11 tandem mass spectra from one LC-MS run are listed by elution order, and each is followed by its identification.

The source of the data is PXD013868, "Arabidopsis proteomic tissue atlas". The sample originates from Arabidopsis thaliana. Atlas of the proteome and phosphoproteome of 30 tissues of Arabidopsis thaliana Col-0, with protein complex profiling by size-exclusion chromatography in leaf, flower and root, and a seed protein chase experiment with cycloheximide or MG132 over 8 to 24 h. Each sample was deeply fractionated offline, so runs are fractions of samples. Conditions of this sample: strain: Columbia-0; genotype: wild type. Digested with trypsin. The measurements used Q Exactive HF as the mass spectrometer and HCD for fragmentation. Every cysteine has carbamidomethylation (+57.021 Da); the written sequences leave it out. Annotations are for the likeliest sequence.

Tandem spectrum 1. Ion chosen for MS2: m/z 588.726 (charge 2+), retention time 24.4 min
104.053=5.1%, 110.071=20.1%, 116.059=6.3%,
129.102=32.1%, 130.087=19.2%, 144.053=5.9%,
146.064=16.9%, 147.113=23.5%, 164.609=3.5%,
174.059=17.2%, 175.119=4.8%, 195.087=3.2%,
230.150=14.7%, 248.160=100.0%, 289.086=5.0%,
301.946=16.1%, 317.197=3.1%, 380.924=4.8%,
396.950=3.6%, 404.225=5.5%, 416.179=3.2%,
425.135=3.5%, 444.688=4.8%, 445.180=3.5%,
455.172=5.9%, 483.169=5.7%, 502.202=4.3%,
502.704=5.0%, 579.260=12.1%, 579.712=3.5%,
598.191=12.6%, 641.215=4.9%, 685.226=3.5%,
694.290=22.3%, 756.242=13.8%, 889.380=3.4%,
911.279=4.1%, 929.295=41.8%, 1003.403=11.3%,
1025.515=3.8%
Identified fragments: 147.113 y1, 248.160 y2, 579.260 y5, 694.290 y6, 416.179 y7++, 444.688 y8++, 1003.403 y9, 502.202 y9++, 174.059 b1, 289.086 b2, 483.169 b4, 598.191 b5, 685.226 b6, 929.295 b8, 129.102 y1-H2O, 130.087 y1-NH3, 230.150 y2-H2O, 911.279 b8-H2O, 146.064 a1, 455.172 a4, 195.087 GH internal, 104.053 imm(M), 110.071 imm(H), 502.704 y9++ iso1
Potential peptides:
#1 (ac)-MDGHDSEDTK (confident, 99%)
Chemical formula: C45H69N13O22S; Observed mass: 1175.437 Da

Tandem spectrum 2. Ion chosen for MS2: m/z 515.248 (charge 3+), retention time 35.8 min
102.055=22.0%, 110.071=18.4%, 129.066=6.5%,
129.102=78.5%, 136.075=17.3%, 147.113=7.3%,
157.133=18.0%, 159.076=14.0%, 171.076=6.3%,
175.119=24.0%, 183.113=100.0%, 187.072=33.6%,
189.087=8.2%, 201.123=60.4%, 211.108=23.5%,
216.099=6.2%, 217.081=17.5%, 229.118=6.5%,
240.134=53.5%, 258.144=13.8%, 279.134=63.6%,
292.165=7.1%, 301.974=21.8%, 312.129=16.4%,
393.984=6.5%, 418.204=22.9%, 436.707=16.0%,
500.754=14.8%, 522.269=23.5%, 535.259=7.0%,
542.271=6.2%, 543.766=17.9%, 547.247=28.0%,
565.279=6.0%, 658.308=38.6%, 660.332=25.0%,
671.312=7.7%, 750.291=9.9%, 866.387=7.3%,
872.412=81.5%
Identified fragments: 175.119 y1, 418.204 y3, 547.247 y4, 660.332 y5, 872.412 y7, 436.707 y7++, 500.754 y8++, 565.279 y9++, 658.308 y11++, 229.118 b2, 211.108 b2-H2O, 866.387 b8-H2O, 102.055 a1, 201.123 a2, 258.144 a3, 159.076 GE-CO internal, 187.072 GE internal
Potential peptides:
#1 EVGEEKPDLENER (confident, 99%)
Chemical formula: C63H102N18O27; Observed mass: 1542.722 Da

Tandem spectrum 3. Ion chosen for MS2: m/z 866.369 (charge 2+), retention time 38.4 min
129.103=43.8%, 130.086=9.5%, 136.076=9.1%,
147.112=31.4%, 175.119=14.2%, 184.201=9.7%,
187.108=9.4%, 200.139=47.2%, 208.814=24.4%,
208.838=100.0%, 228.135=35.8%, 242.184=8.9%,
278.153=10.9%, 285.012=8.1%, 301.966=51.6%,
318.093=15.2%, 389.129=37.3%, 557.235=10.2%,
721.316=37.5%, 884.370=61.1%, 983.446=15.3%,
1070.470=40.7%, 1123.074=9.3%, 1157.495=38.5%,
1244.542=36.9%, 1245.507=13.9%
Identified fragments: 175.119 y1, 721.316 y6, 884.370 y7, 983.446 y8, 1070.470 y9, 1157.495 y10, 1244.542 y11, 187.108 b2, 318.093 SDD internal, 389.129 SDDA internal, 136.076 imm(Y)
Potential peptides:
#1 VSDDASSSVYTNSEDR (confident, 99%)
Chemical formula: C68H106N20O33; Observed mass: 1730.723 Da

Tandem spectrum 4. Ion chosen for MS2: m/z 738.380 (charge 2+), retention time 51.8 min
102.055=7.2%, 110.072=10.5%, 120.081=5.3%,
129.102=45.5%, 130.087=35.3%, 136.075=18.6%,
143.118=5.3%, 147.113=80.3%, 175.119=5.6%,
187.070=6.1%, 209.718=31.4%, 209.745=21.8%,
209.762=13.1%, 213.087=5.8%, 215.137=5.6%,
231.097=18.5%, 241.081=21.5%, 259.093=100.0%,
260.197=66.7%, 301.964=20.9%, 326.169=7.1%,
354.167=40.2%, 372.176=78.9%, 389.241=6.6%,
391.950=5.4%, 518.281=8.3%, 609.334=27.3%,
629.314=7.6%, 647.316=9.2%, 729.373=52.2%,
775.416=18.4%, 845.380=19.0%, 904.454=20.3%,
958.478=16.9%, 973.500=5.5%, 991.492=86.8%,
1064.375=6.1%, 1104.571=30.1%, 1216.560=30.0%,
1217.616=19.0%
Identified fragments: 147.113 y1, 260.197 y2, 389.241 y3, 518.281 y4, 647.316 y5, 775.416 y6, 904.454 y7, 991.492 y8, 1104.571 y9, 609.334 y10++, 259.093 b2, 372.176 b3, 958.478 b8, 1216.560 b10, 129.102 y1-H2O, 130.087 y1-NH3, 629.314 y5-H2O, 241.081 b2-H2O, 354.167 b3-H2O, 102.055 a1, 231.097 a2, 729.373 parent-H2O++
Potential peptides:
#1 EELLSEKEEEIK (confident, 99%)
Chemical formula: C63H106N14O26; Observed mass: 1474.745 Da

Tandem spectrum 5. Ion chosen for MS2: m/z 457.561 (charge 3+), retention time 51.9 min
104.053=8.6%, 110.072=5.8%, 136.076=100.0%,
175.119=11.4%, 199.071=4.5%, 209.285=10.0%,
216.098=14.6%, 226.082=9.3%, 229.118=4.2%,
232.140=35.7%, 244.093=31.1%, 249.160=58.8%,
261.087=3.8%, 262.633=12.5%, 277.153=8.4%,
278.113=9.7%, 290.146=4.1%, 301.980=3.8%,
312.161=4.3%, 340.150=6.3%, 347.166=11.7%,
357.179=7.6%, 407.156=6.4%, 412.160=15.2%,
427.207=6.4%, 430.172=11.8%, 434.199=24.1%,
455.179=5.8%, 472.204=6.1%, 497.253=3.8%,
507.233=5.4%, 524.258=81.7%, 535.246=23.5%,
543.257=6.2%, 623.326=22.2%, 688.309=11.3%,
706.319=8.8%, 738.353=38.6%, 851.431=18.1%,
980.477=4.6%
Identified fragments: 175.119 y1, 290.146 y2, 427.207 y3, 524.258 y4, 262.633 y4++, 623.326 y5, 312.161 y5++, 738.353 y6, 851.431 y7, 980.477 y8, 277.153 b2, 507.233 y4-NH3, 249.160 a2, 216.098 NE-CO internal, 226.082 NE-H2O internal, 229.118 ID internal, 244.093 NE internal, 278.113 YN internal, 357.179 NEI internal, 407.156 YNE internal, 472.204 NEID internal, 110.072 imm(H), 136.076 imm(Y)
Potential peptides:
#1 LYNEIDVPHDR (confident, 99%)
Chemical formula: C60H91N17O20; Observed mass: 1369.661 Da
Likely also present: EYHIYMTSDGR/3 at m/z 457.87, with 232.140 y2, 347.166 y3, 430.172 b3, 434.199 y4, 535.246 y5, 543.257 b4, 706.319 b5

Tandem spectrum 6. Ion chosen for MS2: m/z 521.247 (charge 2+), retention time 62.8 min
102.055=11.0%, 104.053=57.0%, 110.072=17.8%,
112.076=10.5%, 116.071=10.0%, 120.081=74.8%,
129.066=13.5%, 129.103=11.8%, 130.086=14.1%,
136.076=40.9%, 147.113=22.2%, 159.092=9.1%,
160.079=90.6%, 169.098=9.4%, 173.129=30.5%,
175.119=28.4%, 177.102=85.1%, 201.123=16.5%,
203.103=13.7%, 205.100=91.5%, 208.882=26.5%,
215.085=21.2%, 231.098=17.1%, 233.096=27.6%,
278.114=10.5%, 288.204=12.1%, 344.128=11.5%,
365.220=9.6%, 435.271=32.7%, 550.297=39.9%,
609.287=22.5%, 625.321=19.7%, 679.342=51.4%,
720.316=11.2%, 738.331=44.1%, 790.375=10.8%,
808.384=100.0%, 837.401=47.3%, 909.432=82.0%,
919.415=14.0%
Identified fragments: 147.113 y1, 365.220 y3, 609.287 y5, 738.331 y6, 837.401 y7, 205.100 b2, 129.103 y1-H2O, 130.086 y1-NH3, 201.123 y2-NH3, 720.316 y6-H2O, 177.102 a2, 102.055 imm(E), 120.081 imm(F)
Potential peptides:
#1 GFVEEDFAK (confident, 99%)
Chemical formula: C48H68N10O16; Observed mass: 1040.479 Da

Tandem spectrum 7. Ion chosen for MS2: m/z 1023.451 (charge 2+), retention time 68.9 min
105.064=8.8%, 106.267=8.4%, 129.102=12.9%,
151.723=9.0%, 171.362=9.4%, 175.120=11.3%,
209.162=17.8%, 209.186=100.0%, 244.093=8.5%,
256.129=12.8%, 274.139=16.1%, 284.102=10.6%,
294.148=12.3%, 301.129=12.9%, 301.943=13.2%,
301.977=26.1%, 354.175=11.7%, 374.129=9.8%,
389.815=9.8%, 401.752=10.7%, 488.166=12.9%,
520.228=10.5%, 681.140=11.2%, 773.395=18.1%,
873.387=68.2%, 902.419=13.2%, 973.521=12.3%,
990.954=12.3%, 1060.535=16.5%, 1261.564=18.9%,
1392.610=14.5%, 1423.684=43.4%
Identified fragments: 175.120 y1, 773.395 y7, 902.419 y8, 1261.564 y11, 1392.610 y12, 873.387 y16++, 301.129 b2, 284.102 b2-NH3, 354.175 PGAQ internal
Potential peptides:
#1 WNPGAQMTEEEAAAEQQR (probable, 90%)
Chemical formula: C84H128N26O32S; Observed mass: 2044.887 Da

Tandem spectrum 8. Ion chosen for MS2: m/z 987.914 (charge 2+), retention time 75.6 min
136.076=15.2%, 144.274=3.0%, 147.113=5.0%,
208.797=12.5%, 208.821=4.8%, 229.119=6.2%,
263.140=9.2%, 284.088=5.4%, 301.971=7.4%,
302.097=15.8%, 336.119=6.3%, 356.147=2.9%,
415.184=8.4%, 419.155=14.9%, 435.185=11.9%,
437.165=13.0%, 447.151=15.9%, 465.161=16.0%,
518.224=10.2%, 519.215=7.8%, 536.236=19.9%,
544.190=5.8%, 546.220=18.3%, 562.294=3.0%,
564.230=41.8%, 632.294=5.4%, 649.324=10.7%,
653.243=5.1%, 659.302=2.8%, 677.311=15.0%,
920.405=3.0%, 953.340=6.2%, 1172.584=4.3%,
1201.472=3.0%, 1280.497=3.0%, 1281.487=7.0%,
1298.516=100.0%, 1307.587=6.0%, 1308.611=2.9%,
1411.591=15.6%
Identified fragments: 147.113 y1, 653.243 y5, 953.340 y8, 1201.472 y10, 1298.516 y11, 1411.591 y12, 302.097 b3, 465.161 b4, 564.230 b5, 677.311 b6, 419.155 y3-NH3, 1280.497 y11-H2O, 1281.487 y11-NH3, 284.088 b3-H2O, 447.151 b4-H2O, 546.220 b5-H2O, 659.302 b6-H2O, 437.165 a4, 536.236 a5, 263.140 YV internal, 336.119 GDY internal, 435.185 GDYV internal, 136.076 imm(Y)
Potential peptides:
#1 EGDYVIPTFNGECGECK (confident, 99%)
Chemical formula: C83H123N21O31S2; Observed mass: 1973.813 Da

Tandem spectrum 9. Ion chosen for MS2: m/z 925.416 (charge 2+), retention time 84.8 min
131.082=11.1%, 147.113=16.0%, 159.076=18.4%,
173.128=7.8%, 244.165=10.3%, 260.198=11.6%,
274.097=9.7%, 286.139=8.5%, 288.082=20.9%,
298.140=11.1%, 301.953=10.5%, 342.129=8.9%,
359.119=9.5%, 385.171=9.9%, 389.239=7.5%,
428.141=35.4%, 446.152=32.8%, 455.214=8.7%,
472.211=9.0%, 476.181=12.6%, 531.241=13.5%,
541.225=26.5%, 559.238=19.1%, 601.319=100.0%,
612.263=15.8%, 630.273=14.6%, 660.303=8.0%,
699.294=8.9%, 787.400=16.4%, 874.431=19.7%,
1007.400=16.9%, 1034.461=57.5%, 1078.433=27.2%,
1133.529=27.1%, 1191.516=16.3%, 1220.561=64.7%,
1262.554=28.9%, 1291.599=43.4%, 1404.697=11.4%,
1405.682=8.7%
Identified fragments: 147.113 y1, 260.198 y2, 389.239 y3, 601.319 y5, 787.400 y6, 874.431 y7, 1034.461 y8, 1133.529 y9, 1220.561 y10, 1291.599 y11, 159.076 b2, 446.152 b5, 559.238 b6, 630.273 b7, 428.141 b5-H2O, 541.225 b6-H2O, 612.263 b7-H2O, 699.294 b8-H2O, 131.082 a2, 531.241 a6, 286.139 GDL internal, 288.082 DGD internal, 342.129 PDE internal, 359.119 ADGD internal, 455.214 PDEI internal
Potential peptides:
#1 SADGDLASVCSWPDEIK (confident, 99%)
Chemical formula: C78H120N20O30S; Observed mass: 1848.817 Da

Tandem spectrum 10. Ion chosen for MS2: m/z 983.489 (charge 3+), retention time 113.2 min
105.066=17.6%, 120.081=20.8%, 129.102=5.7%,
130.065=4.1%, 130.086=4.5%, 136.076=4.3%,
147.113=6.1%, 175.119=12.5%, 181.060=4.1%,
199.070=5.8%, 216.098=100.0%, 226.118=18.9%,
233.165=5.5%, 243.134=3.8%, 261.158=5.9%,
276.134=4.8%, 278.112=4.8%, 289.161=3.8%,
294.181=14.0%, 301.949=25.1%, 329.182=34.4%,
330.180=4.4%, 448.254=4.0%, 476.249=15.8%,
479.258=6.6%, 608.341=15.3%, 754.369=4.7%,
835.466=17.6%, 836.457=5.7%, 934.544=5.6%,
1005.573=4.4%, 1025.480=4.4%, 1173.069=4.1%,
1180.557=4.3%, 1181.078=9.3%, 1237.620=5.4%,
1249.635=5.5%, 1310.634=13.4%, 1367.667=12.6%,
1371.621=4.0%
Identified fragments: 147.113 y1, 294.181 y2, 261.158 y4++, 608.341 y5, 835.466 y7, 934.544 y8, 1005.573 y9, 1249.635 y11, 1180.557 y21++, 1310.634 y23++, 216.098 b2, 329.182 b3, 476.249 b4, 129.102 y1-H2O, 130.086 y1-NH3, 199.070 b2-NH3, 448.254 a4, 243.134 IE internal, 120.081 imm(F)
Potential peptides:
#1 SQIFIEALCHGNLSEDEAVNISNIFK (probable, 90%)
Chemical formula: C129H202N34O43S; Observed mass: 2947.445 Da

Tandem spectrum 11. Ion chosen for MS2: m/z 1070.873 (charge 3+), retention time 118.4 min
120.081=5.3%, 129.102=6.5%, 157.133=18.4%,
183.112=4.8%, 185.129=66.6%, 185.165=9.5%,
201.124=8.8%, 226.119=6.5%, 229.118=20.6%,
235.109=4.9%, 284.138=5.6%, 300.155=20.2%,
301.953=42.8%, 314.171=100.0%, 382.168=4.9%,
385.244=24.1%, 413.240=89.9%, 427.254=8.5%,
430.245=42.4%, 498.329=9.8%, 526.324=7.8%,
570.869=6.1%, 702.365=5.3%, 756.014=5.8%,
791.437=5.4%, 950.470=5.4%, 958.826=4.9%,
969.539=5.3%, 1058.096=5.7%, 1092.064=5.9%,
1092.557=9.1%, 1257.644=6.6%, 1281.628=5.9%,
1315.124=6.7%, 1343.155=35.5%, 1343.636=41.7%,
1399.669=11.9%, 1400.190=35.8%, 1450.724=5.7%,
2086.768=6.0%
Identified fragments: 430.245 y3, 791.437 y6, 950.470 y16++, 1092.064 y19++, 1343.155 y24++, 1399.669 y25++, 185.129 b2, 314.171 b3, 413.240 b4, 526.324 b5, 129.102 y1-H2O, 1092.557 y9-H2O, 157.133 a2, 385.244 a4, 498.329 a5, 201.124 EV-CO internal, 229.118 EV internal, 284.138 PW internal, 300.155 AEV internal, 120.081 imm(F)
Potential peptides:
#1 LAEVIGDDSQAVICATGFRPGFDIFTPWK (probable, 90%)
Chemical formula: C147H220N36O43S; Taxon: Arabidopsis thaliana; Observed mass: 3209.597 Da